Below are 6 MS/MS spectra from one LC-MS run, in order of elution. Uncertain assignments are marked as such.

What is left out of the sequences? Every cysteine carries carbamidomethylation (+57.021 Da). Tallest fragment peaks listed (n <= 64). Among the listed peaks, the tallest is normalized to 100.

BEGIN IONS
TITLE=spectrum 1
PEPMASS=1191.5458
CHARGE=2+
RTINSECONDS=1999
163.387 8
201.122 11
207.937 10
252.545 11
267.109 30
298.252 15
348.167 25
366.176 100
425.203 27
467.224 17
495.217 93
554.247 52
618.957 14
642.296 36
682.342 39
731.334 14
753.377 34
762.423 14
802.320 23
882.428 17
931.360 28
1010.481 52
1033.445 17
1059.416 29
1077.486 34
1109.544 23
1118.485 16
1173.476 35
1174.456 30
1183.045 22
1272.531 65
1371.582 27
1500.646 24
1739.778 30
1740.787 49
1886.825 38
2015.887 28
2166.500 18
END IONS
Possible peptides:
1. DIHEFCEQNVVEQAKEYDK picked at isotope +1	0.99
Mods: only the fixed ones
Explained intensity: 79%
Species: Pseudoramibacter alactolyticus
Stretches of unproven order: D1-H3, Y17-K19
Assignments:
- y3, 425.203
- y4, 554.247
- y5, 682.342
- y6, 753.377
- y8, 1010.481
- y9, 1109.544
- y14, 1739.778
- y15, 1886.825
- y16, 2015.887
- b3, 366.176
- b4, 495.217
- b5, 642.296
- b6, 802.320
- b7, 931.360
- b8, 1059.416
- b9, 1173.476
- b10, 1272.531
- b11, 1371.582
- b12, 1500.646
- b3-H2O, 348.167
- a2, 201.122
- a4, 467.224
- HE internal, 267.109
- y14+i, 1740.787

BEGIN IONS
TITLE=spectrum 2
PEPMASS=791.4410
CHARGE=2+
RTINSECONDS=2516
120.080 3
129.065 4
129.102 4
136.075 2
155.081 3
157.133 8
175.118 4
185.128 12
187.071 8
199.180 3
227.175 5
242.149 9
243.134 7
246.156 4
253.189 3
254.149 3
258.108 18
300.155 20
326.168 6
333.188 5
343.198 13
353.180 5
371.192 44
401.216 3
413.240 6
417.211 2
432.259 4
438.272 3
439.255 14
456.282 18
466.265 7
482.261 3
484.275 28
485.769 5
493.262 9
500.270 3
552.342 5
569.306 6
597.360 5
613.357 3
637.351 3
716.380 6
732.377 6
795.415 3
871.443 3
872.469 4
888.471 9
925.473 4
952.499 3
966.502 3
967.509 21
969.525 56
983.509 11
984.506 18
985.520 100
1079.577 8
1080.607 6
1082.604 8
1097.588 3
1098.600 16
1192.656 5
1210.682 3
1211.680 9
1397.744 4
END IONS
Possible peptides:
1. IAGELLP[Oxidation]GVFHVSAR	0.55
Assignments:
- y1, 175.118
- y2, 246.156
- y3, 333.188
- y4, 432.259
- y5, 569.306
- y6, 716.380
- y8, 872.469
- y9, 985.520
- y9²⁺, 493.262
- y10, 1098.600
- y11, 1211.680
- y13, 1397.744
- b2, 185.128
- b3, 242.149
- b4, 371.192
- b5, 484.275
- b6, 597.360
- y9-H2O, 967.509
- y10-H2O, 1080.607
- b4-H2O, 353.180
- b5-H2O, 466.265
- a2, 157.133
- a4, 343.198
- a5, 456.282
- AG internal, 129.065
- GE internal, 187.071
- LL-CO internal, 199.180
- LL internal, 227.175
- EL internal, 243.134
- AGE internal, 258.108
- GEL internal, 300.155
- GELL internal, 413.240
- P[Oxidation]GVF internal, 417.211
- imm F, 120.080

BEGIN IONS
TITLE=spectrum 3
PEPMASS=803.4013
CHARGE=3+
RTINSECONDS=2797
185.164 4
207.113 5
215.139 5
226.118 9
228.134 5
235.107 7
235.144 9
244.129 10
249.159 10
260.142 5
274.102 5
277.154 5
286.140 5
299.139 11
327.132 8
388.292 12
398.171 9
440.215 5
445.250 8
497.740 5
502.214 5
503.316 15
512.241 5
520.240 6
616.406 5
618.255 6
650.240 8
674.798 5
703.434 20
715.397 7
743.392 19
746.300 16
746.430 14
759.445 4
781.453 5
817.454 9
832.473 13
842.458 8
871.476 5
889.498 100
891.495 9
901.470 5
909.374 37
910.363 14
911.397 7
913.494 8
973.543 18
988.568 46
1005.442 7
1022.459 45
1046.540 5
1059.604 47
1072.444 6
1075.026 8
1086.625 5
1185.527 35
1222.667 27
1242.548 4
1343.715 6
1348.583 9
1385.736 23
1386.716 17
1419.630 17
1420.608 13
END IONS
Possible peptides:
1. MKDDQQYIYYAVGESIDKIK picked at isotope +1	0.99
Mods: none
Explained intensity: 68%
Species: Pseudoramibacter alactolyticus
Stretches of unproven order: M1-K2, D3-Q5, Q6-Y7, K18-K20
Assignments:
- y3, 388.292
- y4, 503.316
- y5, 616.406
- y6, 703.434
- y7, 832.473
- y8, 889.498
- y8²⁺, 445.250
- y9, 988.568
- y10, 1059.604
- y11, 1222.667
- y12, 1385.736
- b2, 260.142
- b5, 618.255
- b7, 909.374
- b8, 1022.459
- b9, 1185.527
- b10, 1348.583
- b10²⁺, 674.798
- b11, 1419.630
- y8-H2O, 871.476
- b8-NH3, 1005.442
- YA-CO internal, 207.113
- AVG internal, 228.134
- YA internal, 235.107
- KD internal, 244.129
- YI-CO internal, 249.159
- GES internal, 274.102
- YI internal, 277.154
- VGE internal, 286.140
- YY-CO internal, 299.139
- YY internal, 327.132
- YYA internal, 398.171
- YIY internal, 440.215

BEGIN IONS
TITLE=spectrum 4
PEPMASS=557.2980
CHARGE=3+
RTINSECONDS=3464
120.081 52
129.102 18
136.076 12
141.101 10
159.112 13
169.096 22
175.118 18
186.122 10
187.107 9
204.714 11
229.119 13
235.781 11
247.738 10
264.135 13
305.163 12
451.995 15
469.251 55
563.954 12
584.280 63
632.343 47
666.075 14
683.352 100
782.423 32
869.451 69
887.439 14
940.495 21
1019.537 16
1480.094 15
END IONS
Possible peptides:
1. GKDLAFPASVVDFFR picked at isotope +1	0.99
Mods: none
Explained intensity: 78%
Species: Pseudoramibacter alactolyticus
Stretches of unproven order: G1-K2, D3-F6
Assignments:
- y1, 175.118
- y3, 469.251
- y4, 584.280
- y5, 683.352
- y6, 782.423
- y7, 869.451
- y8, 940.495
- b2, 186.122
- b6, 632.343
- y2-NH3, 305.163
- y9-H2O, 1019.537
- b2-NH3, 169.096
- SV-CO internal, 159.112
- SV internal, 187.107
- DL internal, 229.119
- imm F, 120.081

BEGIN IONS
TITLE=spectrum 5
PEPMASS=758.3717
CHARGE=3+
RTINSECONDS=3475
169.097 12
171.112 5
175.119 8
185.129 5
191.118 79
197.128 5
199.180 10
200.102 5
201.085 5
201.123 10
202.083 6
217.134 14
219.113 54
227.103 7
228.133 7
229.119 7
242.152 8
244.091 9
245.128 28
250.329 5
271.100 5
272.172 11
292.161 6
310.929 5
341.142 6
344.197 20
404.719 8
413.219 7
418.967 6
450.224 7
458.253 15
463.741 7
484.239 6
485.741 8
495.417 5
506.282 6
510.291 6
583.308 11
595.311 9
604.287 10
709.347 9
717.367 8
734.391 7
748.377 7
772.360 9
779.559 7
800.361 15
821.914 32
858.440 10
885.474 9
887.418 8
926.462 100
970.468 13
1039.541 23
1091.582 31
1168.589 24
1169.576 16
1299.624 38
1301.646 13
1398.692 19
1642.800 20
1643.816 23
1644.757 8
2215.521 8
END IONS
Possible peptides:
1. AFAGDPAPFVMELPAYHWPR picked at isotope +1	0.99
Mods: none
Explained intensity: 61%
Species: Pseudoramibacter alactolyticus
Stretches of unproven order: A1-F2, A3-A7, P8-F9, P14-Y16
Assignments:
- y1, 175.119
- y2, 272.172
- y3, 458.253
- y4, 595.311
- y7, 926.462
- y7²⁺, 463.741
- y8, 1039.541
- y9, 1168.589
- y10, 1299.624
- y11, 1398.692
- y13, 1642.800
- y13²⁺, 821.914
- b2, 219.113
- a2, 191.118
- PA internal, 169.097
- PF-CO internal, 217.134
- AGD internal, 244.091
- PF internal, 245.128
- PFV internal, 344.197
- PAPF internal, 413.219
- PFVMEL internal, 717.367
- y13+i, 1643.816

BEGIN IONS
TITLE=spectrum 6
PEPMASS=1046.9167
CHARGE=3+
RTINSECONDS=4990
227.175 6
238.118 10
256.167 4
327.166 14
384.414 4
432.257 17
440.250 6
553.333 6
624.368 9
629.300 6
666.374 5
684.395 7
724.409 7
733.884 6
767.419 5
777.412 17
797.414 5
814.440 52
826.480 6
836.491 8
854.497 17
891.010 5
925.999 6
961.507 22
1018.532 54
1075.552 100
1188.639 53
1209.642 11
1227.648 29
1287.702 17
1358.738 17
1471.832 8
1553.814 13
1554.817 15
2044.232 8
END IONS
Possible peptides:
1. LLATGDLGIGNTTPSAAILAVIGGFPVADVTGR picked at isotope +1	0.90
Mods: none
Explained intensity: 85%
Species: Pseudoramibacter alactolyticus
Stretches of unproven order: A3-L7, G8-I9, G10-T13, P14-A17, P26-D29, V30-R33
Assignments:
- y4, 432.257
- y8, 814.440
- y9, 961.507
- y10, 1018.532
- y11, 1075.552
- y12, 1188.639
- y13, 1287.702
- y14, 1358.738
- y15, 1471.832
- b2, 227.175
- b7, 684.395
- b9, 854.497
- b13, 1227.648
- b17, 1553.814
- y8-NH3, 797.414
- b7-H2O, 666.374
- b9-H2O, 836.491
- b13-H2O, 1209.642
- AAI internal, 256.167
- PSAA internal, 327.166
- PSAAI internal, 440.250
- PSAAIL internal, 553.333
- b17+i, 1554.817

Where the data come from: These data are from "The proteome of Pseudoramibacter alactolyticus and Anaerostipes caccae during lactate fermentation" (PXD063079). The study covers Anaerostipes caccae and Pseudoramibacter alactolyticus. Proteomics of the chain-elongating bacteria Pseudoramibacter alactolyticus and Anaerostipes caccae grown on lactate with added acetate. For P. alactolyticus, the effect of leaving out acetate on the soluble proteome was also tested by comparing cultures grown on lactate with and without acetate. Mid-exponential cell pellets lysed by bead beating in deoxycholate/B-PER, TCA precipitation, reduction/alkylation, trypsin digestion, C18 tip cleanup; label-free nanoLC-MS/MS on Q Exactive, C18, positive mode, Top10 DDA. Experimental condition: material: cells; time: mid-exponential phase. Proteins were proteolysed with trypsin. How were the spectra acquired? On Q Exactive, using HCD.